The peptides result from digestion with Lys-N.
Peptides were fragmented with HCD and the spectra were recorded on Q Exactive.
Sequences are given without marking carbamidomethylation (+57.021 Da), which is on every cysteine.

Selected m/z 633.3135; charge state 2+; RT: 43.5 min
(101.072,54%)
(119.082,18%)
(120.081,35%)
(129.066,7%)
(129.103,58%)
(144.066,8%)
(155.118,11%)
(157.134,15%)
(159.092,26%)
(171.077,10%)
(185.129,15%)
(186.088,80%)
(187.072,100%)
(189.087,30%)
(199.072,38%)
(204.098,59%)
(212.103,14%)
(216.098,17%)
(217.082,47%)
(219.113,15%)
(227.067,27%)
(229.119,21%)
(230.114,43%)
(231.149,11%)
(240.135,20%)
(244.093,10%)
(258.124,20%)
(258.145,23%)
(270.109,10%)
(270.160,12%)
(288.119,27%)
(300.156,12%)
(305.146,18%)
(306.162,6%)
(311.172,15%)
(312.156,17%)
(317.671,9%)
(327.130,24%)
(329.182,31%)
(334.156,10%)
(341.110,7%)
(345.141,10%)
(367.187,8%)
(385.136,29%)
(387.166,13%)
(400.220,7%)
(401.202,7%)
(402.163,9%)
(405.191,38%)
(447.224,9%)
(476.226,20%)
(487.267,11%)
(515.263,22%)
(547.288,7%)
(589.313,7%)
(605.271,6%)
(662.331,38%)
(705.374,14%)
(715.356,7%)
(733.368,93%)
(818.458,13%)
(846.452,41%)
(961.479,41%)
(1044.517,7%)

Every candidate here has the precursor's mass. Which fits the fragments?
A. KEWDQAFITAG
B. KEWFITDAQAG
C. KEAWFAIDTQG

C; KEAWFAIDTQG. Match counts for b and y ions: 1 for A, 1 for B and 10 for C.

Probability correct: 99%
Fragment ions: 187.072 y2-NH3; 733.368 b6; 186.088 y2-H2O; 204.098 y2; 101.072 immonium Q; 217.082 DT internal; 230.114 TQ internal; 961.479 b8; 846.452 b7; 662.331 b5; 199.072 DT-H2O internal; 405.191 AWF internal; 120.081 immonium F; 329.182 b3; 189.087 DT-CO internal; 288.119 y3-NH3; 159.092 immonium W; 327.130 DTQ-H2O internal; 258.145 b2; 515.263 b4; 229.119 ID internal; 258.124 AW internal; 240.135 b2-H2O; 305.146 y3; 312.156 b3-NH3; 157.134 AI-CO internal; 219.113 FA internal; 311.172 b3-H2O; 185.129 AI internal; 705.374 a6; 212.103 TQ-H2O internal; 818.458 a7; 387.166 EAW internal; 300.156 AID internal; 487.267 a4; 345.141 DTQ internal; 334.156 WF internal; 402.163 y4-H2O; 447.224 FAID internal; 367.187 b6++; 715.356 b6-H2O; 401.202 AIDT internal; 1044.517 b9-H2O; 306.162 WF-CO internal